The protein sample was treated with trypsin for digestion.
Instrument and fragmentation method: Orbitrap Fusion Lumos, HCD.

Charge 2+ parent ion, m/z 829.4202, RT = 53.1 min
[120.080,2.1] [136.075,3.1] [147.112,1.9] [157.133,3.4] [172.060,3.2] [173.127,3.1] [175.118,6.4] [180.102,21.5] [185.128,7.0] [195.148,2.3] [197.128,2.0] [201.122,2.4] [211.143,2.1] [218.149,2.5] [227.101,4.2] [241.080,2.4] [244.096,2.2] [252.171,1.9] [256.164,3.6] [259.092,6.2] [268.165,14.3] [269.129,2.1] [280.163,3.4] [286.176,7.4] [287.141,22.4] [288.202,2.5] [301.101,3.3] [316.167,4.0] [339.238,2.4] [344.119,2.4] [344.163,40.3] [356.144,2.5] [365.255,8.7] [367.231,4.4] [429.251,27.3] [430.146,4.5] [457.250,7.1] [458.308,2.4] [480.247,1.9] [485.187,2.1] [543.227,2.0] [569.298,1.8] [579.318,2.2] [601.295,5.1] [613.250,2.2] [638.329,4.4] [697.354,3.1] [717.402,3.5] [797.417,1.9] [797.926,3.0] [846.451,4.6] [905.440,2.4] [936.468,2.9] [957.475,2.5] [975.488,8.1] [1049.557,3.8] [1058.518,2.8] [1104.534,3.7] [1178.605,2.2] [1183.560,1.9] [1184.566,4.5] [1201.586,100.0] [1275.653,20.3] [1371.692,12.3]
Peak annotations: 175.12 is y1; 288.20 is y2; 458.31 is y4; 717.40 is y6; 846.45 is y7; 975.49 is y8; 1104.53 is y9; 1201.59 is y10; 601.30 is y10^2+; 1371.69 is y12; 287.14 is b2; 344.16 is b3; 457.25 is b4; 957.48 is y8-H2O; 1184.57 is y10-NH3; 269.13 is b2-H2O; 280.16 is b3-CH4SO; 316.17 is a3; 429.25 is a4; 797.42 is p-CH4SO^2+; 211.14 is int(IP); 227.10 is int(PE); 241.08 is int(EE-H2O); 259.09 is int(EE); 268.17 is int(GIP); 356.14 is int(PEE); 485.19 is int(PEEE); 797.93 is p-CH4SO^2+ isotope
Proposed sequence: [Delta:H(2)C(2)]-IM[Oxidation]GIPEEEQMGLLR
Match confidence: 0.90
Lower-ranked matches: none
Mods: an acetaldehyde adduct on the N-terminus and oxidation on M2
Mass error: +2.6 ppm
Bonds covered: 10 of 13
Order taken from the database: I1-M2, Q9-M10, G11-L12